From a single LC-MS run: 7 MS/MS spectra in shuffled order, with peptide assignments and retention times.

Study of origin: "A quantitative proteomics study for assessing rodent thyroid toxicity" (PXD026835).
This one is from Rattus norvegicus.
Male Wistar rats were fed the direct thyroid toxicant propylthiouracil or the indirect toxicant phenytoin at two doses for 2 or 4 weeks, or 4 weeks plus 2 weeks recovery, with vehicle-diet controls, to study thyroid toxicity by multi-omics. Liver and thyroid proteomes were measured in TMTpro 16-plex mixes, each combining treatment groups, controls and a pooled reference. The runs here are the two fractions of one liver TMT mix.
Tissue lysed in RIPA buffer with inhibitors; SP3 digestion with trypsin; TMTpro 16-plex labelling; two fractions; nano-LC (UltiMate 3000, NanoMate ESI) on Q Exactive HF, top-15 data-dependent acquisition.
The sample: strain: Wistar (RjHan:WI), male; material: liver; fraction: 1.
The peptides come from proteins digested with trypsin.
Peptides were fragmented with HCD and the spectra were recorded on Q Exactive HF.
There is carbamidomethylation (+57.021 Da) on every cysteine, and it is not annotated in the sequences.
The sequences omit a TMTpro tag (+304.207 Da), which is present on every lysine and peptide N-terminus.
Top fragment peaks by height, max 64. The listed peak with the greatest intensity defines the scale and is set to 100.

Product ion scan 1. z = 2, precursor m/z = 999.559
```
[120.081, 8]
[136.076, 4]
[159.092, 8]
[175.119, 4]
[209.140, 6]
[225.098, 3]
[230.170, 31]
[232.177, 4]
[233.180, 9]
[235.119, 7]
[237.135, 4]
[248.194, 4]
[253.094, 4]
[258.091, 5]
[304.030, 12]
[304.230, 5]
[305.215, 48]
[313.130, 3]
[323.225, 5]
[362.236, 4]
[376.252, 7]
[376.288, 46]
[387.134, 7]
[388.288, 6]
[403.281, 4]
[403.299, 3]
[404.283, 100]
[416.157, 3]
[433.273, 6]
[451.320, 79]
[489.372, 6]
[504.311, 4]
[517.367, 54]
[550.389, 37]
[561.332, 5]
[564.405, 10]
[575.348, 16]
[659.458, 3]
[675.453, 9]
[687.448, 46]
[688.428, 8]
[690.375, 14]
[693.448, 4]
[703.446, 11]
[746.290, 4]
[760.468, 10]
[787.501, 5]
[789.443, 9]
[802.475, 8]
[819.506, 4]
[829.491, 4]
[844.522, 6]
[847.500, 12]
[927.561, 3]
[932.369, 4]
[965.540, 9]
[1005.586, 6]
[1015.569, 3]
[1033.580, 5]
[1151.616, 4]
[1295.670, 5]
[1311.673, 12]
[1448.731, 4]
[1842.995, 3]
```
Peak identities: 451.320 is y1 +K | 550.389 is y2 +V | 687.448 is y3 +H | 802.475 is y4 +D | 965.540 is y5 +Y | 1151.616 is y6 +W | 1295.670 is y8 +GS | 404.283 is b1 +V | 517.367 is b2 +L | 703.446 is b3 +W | 760.468 is b4 +G | 847.500 is b5 +S | 1033.580 is b6 +W | 1311.673 is b8 +YD | 1448.731 is b9 +H | 829.491 is b5-H2O | 1015.569 is b6-H2O | 376.288 is a1 | 489.372 is a2 | 675.453 is a3 | 819.506 is a5 | 1005.586 is a6 | 209.140 is HV-CO internal | 225.098 is DH-CO internal | 237.135 is HV internal | 253.094 is DH internal | 416.157 is YDH internal | 136.076 is Y immonium | 159.092 is W immonium | 305.215 is cleaved tag
Possible peptides:
1) VLWGSWYDHVK (almost certain, 99%)
Retention time: 88.8 min

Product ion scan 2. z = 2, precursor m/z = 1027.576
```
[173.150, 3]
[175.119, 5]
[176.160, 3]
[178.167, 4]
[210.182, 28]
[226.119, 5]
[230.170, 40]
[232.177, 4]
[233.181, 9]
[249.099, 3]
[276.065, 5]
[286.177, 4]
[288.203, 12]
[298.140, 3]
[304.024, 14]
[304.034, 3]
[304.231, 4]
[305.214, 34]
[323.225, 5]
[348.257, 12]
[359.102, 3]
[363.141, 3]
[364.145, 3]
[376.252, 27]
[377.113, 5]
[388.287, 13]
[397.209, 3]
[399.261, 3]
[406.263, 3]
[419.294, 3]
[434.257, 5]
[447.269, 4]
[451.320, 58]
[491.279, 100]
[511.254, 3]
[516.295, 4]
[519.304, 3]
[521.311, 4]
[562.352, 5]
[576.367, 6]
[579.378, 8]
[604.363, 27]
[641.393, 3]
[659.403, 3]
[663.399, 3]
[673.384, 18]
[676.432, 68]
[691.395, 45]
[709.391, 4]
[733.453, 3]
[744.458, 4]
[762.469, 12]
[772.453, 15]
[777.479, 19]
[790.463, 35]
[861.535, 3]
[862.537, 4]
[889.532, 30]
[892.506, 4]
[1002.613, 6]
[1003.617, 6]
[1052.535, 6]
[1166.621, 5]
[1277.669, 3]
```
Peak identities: 451.320 is y1 +K | 579.378 is y2 +Q | 676.432 is y3 +P | 777.479 is y4 +T | 892.506 is y5 +D | 1052.535 is y6 +C | 376.252 is b1 +A | 491.279 is b2 +D | 604.363 is b3 +I | 691.395 is b4 +S | 790.463 is b5 +V | 889.532 is b6 +V | 1002.613 is b7 +I | 1277.669 is b9 +CD | 562.352 is y2-NH3 | 659.403 is y3-NH3 | 673.384 is b4-H2O | 772.453 is b5-H2O | 348.257 is a1 | 576.367 is a3 | 663.399 is a4 | 762.469 is a5 | 861.535 is a6 | 226.119 is PQ internal | 276.065 is CD internal | 286.177 is SVV internal | 359.102 is CDT-H2O internal | 377.113 is CDT internal | 399.261 is ISVV internal | 305.214 is cleaved tag | 1003.617 is b7+i
Possible peptides:
1) ADISVVICDTPQK (almost certain, 99%)
Retention time: 79.9 min

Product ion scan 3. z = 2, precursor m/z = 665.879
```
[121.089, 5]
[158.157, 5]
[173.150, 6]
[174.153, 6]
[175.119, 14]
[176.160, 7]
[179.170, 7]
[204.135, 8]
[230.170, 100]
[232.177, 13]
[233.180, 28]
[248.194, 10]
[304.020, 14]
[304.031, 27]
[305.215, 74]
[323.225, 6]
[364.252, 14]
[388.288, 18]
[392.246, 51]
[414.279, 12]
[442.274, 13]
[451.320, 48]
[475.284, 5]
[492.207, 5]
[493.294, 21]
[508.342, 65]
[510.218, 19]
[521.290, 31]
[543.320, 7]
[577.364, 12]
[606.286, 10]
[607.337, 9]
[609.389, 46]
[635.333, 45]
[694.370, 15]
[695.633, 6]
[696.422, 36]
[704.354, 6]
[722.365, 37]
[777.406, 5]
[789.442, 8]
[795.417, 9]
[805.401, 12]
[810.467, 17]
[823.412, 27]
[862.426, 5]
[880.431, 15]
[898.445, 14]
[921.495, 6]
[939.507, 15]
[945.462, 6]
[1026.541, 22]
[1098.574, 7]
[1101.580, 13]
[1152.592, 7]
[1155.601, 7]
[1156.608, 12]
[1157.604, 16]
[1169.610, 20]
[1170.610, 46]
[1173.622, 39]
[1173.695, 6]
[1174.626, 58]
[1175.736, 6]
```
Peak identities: 451.320 is y1 +K | 508.342 is y2 +G | 609.389 is y3 +T | 696.422 is y4 +S | 810.467 is y5 +N | 939.507 is y6 +E | 392.246 is b1 +S | 521.290 is b2 +E | 635.333 is b3 +N | 722.365 is b4 +S | 823.412 is b5 +T | 880.431 is b6 +G | 921.495 is y6-H2O | 704.354 is b4-H2O | 805.401 is b5-H2O | 862.426 is b6-H2O | 364.252 is a1 | 493.294 is a2 | 607.337 is a3 | 694.370 is a4 | 795.417 is a5 | 305.215 is cleaved tag
Possible peptides:
1) SENSTGK (almost certain, 99%)
Retention time: 26.3 min

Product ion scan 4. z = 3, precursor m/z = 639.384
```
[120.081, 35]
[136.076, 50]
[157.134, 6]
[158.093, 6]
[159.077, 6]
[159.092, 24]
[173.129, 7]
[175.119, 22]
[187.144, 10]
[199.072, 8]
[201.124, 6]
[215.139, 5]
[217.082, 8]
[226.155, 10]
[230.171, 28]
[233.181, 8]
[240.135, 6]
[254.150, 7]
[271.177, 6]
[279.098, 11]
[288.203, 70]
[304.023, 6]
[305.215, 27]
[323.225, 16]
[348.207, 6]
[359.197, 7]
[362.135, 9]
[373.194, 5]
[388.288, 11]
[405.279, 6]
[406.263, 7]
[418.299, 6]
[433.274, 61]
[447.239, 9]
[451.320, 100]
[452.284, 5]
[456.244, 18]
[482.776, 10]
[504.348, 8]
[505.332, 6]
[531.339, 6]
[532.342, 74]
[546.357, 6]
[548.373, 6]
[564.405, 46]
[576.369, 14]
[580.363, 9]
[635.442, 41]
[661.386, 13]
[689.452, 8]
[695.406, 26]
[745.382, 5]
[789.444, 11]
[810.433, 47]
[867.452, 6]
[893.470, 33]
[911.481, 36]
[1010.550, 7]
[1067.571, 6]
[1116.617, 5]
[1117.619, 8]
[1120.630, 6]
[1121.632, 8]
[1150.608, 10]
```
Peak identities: 451.320 is y1 +K | 564.405 is y2 +L | 635.442 is y3 +A | 433.274 is b1 +Q | 532.342 is b2 +V | 695.406 is b3 +Y | 810.433 is b4 +D | 911.481 is b5 +T | 1010.550 is b6 +V | 1067.571 is b7 +G | 893.470 is b5-H2O | 1150.608 is b8-H2O | 405.279 is a1 | 504.348 is a2 | 159.077 is GT internal | 173.129 is TV-CO internal | 187.144 is TI-CO internal | 199.072 is DT-H2O internal | 201.124 is TV internal | 215.139 is TI internal | 217.082 is DT internal | 279.098 is YD internal | 136.076 is Y immonium | 305.215 is cleaved tag
Possible peptides:
1) QVYDTVGTIALK (almost certain, 99%)
Retention time: 84.6 min

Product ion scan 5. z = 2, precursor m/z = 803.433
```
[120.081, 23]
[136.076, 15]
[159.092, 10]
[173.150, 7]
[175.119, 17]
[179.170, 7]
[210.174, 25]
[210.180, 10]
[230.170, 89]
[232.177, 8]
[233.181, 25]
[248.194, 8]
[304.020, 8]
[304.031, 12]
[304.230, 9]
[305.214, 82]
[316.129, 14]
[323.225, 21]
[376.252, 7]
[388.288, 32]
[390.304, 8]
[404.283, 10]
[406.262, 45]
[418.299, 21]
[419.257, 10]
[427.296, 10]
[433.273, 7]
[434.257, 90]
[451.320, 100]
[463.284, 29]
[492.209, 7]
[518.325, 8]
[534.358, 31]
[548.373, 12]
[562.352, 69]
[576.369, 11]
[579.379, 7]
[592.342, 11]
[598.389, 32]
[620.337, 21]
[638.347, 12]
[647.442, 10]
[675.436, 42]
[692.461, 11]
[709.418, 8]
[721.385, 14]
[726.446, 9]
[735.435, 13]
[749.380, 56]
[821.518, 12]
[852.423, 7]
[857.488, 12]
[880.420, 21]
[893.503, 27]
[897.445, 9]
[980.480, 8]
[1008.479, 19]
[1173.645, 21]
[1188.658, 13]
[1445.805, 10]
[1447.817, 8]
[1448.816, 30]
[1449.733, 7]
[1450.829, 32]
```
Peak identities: 451.320 is y1 +K | 598.389 is y2 +F | 726.446 is y3 +Q | 857.488 is y4 +M | 434.257 is b1 +E | 620.337 is b2 +W | 749.380 is b3 +E | 880.420 is b4 +M | 1008.479 is b5 +Q | 709.418 is y3-NH3 | 406.262 is a1 | 592.342 is a2 | 721.385 is a3 | 852.423 is a4 | 980.480 is a5 | 120.081 is F immonium | 159.092 is W immonium | 305.214 is cleaved tag
Possible peptides:
1) EWEMQFK (almost certain, 99%)
Retention time: 80.7 min

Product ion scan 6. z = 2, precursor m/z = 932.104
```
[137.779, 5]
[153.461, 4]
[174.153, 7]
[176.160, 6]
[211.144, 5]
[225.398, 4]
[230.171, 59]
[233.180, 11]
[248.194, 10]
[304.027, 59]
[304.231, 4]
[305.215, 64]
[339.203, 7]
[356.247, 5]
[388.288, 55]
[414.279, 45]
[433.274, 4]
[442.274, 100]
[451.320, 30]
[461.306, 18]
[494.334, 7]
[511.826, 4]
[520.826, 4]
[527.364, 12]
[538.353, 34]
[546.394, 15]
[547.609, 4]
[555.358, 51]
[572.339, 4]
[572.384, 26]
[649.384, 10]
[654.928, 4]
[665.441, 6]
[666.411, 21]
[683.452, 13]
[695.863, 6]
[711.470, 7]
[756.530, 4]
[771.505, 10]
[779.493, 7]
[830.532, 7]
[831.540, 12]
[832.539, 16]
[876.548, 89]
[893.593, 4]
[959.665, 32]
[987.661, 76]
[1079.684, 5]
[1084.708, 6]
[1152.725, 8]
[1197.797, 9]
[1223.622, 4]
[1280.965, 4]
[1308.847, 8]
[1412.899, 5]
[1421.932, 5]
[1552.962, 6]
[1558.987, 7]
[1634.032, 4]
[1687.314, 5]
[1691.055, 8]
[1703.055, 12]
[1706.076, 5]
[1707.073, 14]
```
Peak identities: 451.320 is y1 +K | 538.353 is y2 +S | 666.411 is y3 +Q | 779.493 is y4 +L | 876.548 is y5 +P | 1308.847 is y6 +K | 654.928 is y6^2 | 1421.932 is y7 +L | 711.470 is y7^2 | 442.274 is b1 +H | 555.358 is b2 +L | 987.661 is b3 +K | 1084.708 is b4 +P | 1197.797 is b5 +L | 1412.899 is b7 +QS | 649.384 is y3-NH3 | 414.279 is a1 | 527.364 is a2 | 959.665 is a3 | 211.144 is PL internal | 339.203 is PLQ internal | 546.394 is LK internal | 756.530 is LKPL internal | 771.505 is KPLQ internal | 305.215 is cleaved tag
Possible peptides:
1) HLKPLQSK (almost certain, 99%)
Retention time: 43.0 min

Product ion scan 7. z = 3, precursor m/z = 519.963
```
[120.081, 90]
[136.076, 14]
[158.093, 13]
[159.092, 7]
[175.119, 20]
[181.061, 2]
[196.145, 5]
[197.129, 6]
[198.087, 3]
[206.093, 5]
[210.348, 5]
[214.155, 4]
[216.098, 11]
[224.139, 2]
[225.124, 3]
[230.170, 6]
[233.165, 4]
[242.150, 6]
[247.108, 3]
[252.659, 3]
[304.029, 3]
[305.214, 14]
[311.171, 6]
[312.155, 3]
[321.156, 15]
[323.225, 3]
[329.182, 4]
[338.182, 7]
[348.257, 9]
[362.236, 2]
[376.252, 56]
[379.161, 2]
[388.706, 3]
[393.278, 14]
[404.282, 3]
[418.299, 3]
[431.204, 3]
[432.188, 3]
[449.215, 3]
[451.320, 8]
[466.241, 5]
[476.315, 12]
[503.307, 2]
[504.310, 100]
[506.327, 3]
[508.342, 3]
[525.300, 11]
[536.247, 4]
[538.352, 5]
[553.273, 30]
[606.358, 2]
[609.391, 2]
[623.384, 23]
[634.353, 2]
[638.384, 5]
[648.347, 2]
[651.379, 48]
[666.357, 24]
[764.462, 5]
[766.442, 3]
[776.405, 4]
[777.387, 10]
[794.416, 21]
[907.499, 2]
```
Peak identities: 175.119 is y1 +R | 338.182 is y2 +Y | 466.241 is y3 +Q | 553.273 is y4 +S | 666.357 is y5 +L | 794.416 is y6 +Q | 907.499 is y7 +L | 376.252 is b1 +A | 504.310 is b2 +Q | 651.379 is b3 +F | 764.462 is b4 +L | 158.093 is y1-NH3 | 321.156 is y2-NH3 | 449.215 is y3-NH3 | 536.247 is y4-NH3 | 648.347 is y5-H2O | 776.405 is y6-H2O | 777.387 is y6-NH3 | 388.706 is y6-H2O^2 | 634.353 is b3-NH3 | 348.257 is a1 | 476.315 is a2 | 623.384 is a3 | 198.087 is SQ-H2O internal | 214.155 is LQ-CO internal | 216.098 is SQ internal | 242.150 is LQ internal | 311.171 is QLS-H2O internal | 329.182 is QLS internal | 379.161 is SQY internal | 120.081 is F immonium | 136.076 is Y immonium | 305.214 is cleaved tag
Possible peptides:
1) AQFLQLSQYR (almost certain, 99%)
Retention time: 78.2 min